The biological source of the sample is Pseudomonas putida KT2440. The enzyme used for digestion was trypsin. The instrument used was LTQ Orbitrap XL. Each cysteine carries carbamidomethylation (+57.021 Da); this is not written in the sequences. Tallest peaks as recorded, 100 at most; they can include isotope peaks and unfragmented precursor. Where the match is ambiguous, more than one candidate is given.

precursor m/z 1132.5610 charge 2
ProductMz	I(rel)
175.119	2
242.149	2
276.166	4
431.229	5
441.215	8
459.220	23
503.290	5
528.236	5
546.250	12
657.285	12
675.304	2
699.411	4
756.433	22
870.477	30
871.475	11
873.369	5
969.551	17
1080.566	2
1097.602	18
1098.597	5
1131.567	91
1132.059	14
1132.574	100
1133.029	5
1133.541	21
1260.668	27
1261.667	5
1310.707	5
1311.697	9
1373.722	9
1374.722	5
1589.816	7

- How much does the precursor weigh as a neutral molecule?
  That works out to 2263.107 Da: (m/z − 1.00728) × 2.

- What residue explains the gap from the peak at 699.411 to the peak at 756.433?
  The residue matching the gap of 57.022 is glycine (G), residue mass 57.021.

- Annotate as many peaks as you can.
  175.12 [y1]; 276.17 [y2]; 503.29 [y4]; 699.41 [y6]; 756.43 [y7]; 870.48 [y8]; 969.55 [y9]; 1097.60 [y10]; 1260.67 [y11]; 1373.72 [y12]; 1589.82 [y14]; 459.22 [b4]; 546.25 [b5]; 675.30 [b6]; 1080.57 [y10-NH3]; 441.22 [b4-H2O]; 528.24 [b5-H2O]; 657.29 [b6-H2O]; 873.37 [b8-H2O]; 431.23 [a4]; 871.48 [y8 M+1]; 1098.60 [y10 M+1]; 1261.67 [y11 M+1]; 1374.72 [y12 M+1]

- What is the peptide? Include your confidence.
  (-17.03)-QFSLSESELYQVNGPVNLTR, 0.99

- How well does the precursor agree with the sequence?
  The mass error is -2.0 ppm, as the calculated m/z is 1132.5633.

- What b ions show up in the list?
  b4, b5 and b6.